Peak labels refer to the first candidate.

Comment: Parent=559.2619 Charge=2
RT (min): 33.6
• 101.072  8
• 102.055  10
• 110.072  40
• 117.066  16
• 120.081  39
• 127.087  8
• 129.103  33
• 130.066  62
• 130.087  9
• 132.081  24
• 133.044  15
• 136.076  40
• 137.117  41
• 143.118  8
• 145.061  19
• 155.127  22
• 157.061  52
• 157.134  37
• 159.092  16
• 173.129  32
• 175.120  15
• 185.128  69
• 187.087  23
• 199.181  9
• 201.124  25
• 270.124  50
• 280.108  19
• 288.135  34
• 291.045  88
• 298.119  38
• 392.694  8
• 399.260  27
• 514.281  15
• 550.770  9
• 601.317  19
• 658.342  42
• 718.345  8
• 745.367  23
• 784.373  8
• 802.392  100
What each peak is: 102.055 [a1], 159.092 [W immonium], 185.128 [y1], 288.135 [a2], 298.119 [b2-H2O], 392.694 [y8-H2O(2+)], 399.260 [y3], 514.281 [y4], 601.317 [y5], 658.342 [y6], 745.367 [y7], 784.373 [y8-H2O], 802.392 [y8]
Best candidate: EWGSGSDTLR(+10.01) (99%)
Chemical formula: C40[13C]6H70N10[15N]4O18 | Monoisotopic mass: 1116.5075 Da | Mass error: +1.5 ppm | Matched intensity: 35% | Cleavages seen: 7 of 9 | Source protein: Sarcoplasmic/endoplasmic reticulum calcium ATPase 2 (ATP2A2, P16615) | Neutral mass: 1116.509 Da | Order not fixed by the main ion series: E1-W2, T8-L9

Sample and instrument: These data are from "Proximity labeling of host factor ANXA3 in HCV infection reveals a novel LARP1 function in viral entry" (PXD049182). Recorded for this sample: organism: Homo sapiens; hepatitis C virus; strain: Huh7.5; material: cell lysate streptavidin pull-down; extract: biotinylated proteins, streptavidin enrichment, in-gel trypsin digest. Proteins were digested with trypsin. The measurements used Q Exactive as the mass spectrometer and HCD for fragmentation.